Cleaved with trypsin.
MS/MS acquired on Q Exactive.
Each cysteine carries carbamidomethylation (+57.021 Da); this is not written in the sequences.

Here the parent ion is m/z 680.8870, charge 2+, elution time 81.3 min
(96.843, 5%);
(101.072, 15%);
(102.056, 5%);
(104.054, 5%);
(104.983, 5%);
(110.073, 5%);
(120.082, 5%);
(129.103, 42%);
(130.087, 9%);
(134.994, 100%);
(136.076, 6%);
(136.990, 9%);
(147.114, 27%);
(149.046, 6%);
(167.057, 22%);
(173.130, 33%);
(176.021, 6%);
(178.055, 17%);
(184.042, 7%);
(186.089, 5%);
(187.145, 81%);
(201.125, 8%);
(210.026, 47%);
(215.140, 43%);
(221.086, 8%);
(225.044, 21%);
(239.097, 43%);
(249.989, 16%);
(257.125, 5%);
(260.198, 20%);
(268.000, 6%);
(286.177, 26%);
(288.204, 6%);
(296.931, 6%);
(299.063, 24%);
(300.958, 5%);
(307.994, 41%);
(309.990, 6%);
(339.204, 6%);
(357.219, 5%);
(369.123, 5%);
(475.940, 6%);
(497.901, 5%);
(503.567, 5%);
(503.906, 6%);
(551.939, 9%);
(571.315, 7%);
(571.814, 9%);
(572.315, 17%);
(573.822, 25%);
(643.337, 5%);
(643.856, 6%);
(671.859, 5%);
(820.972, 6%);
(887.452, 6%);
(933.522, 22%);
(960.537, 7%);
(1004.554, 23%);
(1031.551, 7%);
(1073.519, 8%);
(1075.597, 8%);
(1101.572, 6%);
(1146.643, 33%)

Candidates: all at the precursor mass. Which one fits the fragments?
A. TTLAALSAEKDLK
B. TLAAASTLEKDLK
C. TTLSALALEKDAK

It's B: TLAAASTLEKDLK. How many b and y ions does each candidate match? 3 for A, 11 for B and 2 for C.

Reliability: 98%
Ions assigned: 187.145 = a2 | 215.140 = b2 | 129.103 = y1-H2O | 1146.643 = y11 | 147.114 = y1 | 286.177 = b3 | 573.822 = y11^2 | 1004.554 = y9 | 933.522 = y8 | 260.198 = y2 | 130.087 = y1-NH3 | 1075.597 = y10 | 1101.572 = b11 | 339.204 = b4-H2O | 357.219 = b4 | 102.056 = immonium E